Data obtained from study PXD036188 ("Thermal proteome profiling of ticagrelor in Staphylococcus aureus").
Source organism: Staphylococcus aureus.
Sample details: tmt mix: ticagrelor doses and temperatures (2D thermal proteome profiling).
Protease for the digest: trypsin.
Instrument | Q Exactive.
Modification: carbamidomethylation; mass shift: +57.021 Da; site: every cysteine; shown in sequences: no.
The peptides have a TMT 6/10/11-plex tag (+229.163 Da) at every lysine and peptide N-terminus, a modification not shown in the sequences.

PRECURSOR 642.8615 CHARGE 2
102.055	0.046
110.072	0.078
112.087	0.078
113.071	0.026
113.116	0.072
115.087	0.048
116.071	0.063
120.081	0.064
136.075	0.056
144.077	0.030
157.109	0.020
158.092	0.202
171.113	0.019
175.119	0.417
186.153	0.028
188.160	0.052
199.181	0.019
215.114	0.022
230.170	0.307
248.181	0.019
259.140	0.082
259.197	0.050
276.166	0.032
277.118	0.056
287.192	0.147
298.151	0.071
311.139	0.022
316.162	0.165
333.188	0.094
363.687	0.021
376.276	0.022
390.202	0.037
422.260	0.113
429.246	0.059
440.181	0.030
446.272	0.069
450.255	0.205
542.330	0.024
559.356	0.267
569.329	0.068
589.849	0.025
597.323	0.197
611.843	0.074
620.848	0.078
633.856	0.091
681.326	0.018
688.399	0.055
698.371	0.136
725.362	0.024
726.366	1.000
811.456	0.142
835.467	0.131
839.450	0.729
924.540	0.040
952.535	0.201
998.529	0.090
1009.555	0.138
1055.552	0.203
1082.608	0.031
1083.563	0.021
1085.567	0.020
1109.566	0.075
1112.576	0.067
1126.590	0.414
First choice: GYFELIGTR, probability 0.99
Mods: only the fixed ones | Calculated mass: 1283.7077 Da | Precursor error: +0.6 ppm | Backbone bonds with an ion: 8 of 8 | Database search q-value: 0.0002 | Order not shown by the fragments: none
Marked peaks: 726.366 b4+, 839.450 b5+, 175.119 y1+, 230.170 cleaved tag, 559.356 y5+, 450.255 b2+, 158.092 y1-NH3+, 952.535 b6+, 597.323 b3+, 316.162 y3-NH3+, 287.192 b1+, 811.456 a5+, 1009.555 b7+, 698.371 a4+, 835.467 y7+, 422.260 a2+, 333.188 y3+, 633.856 precursor-H2O++, 998.529 y8+, 259.140 y2-NH3+, 112.087 Imm-R-NH3, 446.272 y4+, 569.329 a3+, 120.081 Imm-F, 429.246 y4-NH3+, 136.075 Imm-Y, 277.118 int FE, 688.399 y6+, 259.197 a1+, 102.055 Imm-E, 924.540 a6+, 390.202 int FEL, 276.166 y2+, 440.181 int YFE, 542.330 y5-NH3+, 311.139 int YF, 157.109 y1-H2O+, 171.113 int IG